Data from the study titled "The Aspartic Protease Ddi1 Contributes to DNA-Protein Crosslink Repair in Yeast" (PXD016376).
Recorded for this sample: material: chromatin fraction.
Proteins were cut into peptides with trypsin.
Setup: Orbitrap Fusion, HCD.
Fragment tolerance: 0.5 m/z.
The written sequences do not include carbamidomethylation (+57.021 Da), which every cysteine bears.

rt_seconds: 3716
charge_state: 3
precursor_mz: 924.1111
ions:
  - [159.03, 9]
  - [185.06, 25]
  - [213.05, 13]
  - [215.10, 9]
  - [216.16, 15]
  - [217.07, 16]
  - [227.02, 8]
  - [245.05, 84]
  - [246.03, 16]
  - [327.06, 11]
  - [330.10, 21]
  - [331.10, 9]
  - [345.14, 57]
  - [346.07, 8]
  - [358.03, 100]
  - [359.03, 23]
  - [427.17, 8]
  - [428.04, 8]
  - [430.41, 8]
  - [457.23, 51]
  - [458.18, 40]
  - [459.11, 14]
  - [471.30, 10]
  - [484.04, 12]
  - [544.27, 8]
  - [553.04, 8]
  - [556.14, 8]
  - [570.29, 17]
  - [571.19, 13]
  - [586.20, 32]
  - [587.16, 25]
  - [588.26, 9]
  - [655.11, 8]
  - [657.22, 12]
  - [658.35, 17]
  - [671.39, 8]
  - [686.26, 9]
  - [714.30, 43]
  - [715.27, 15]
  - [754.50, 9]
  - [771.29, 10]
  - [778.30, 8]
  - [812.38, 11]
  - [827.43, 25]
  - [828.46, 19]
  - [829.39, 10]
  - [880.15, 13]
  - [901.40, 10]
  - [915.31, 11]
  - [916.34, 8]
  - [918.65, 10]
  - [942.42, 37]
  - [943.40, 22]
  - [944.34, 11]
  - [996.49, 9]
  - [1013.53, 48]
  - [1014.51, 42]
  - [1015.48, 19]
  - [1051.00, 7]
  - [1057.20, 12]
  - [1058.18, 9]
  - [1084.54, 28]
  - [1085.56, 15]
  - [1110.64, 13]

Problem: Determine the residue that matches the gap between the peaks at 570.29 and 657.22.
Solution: The residue mass of serine (S) is 87.03, which matches the gap of 86.93.

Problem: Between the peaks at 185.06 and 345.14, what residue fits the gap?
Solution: They sit 160.08 apart, and that matches cysteine (C) with carbamidomethylation (residue mass 160.03).

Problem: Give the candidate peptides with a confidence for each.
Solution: DEIVLSGNSVEDVSQNAADLQQICR(+10.01)
Assignment confidence: secure

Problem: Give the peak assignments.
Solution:
* 185.06 = y1
* 345.14 = y2
* 458.18 = y3
* 586.20 = y4
* 827.43 = y6
* 942.42 = y7
* 1013.53 = y8
* 1084.54 = y9
* 245.05 = b2
* 457.23 = b4
* 570.29 = b5
* 657.22 = b6
* 227.02 = b2-H2O
* 217.07 = a2
* 330.10 = a3
* 358.03 = b3 or y5^2
* 714.30 = y5 or b7
* 915.31 = b9 or b18^2
* 996.49 = b10-H2O or y8-NH3
* 459.11 = y3 13C
* 943.40 = y7 13C
* 1085.56 = y9 13C

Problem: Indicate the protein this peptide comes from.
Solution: Large ribosomal subunit protein uL6A (RPL9A, P05738), residues 142 to 166; number of other genes with the same peptide: 1.

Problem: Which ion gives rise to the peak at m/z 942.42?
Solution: For m/z 942.42, the assignment is y7: the last 7 residues (DLQQICR), charge 1+.

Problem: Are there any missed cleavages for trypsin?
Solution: There are none.